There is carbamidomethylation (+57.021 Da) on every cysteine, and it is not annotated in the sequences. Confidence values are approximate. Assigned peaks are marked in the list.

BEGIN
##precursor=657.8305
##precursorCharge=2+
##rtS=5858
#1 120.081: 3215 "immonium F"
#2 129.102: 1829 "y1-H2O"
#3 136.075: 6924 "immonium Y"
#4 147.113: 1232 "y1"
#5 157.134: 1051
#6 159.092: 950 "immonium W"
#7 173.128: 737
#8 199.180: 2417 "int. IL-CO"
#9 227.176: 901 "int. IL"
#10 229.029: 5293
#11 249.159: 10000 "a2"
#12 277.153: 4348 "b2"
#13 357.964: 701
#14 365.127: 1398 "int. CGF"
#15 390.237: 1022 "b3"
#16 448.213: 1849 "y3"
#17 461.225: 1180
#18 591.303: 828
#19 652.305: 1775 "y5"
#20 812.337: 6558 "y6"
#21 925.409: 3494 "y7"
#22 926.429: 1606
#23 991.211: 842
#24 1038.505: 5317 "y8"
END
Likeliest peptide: YILICGFWDK 99%
PTMs: only the fixed ones; Elemental formula: C64H91N13O15S; Calculated mass: 1313.6478 Da; Bond coverage: 6 of 9; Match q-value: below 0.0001; From protein: Neurobeachin (NBEA, Q8NFP9); Order not shown by the fragments: Y1-I2, G6-F7, W8-D9

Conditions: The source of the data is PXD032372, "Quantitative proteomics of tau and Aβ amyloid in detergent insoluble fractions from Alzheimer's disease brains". The material is from Homo sapiens. Proteolytic enzyme: trypsin. Spectra from Orbitrap Eclipse, fragmentation method HCD.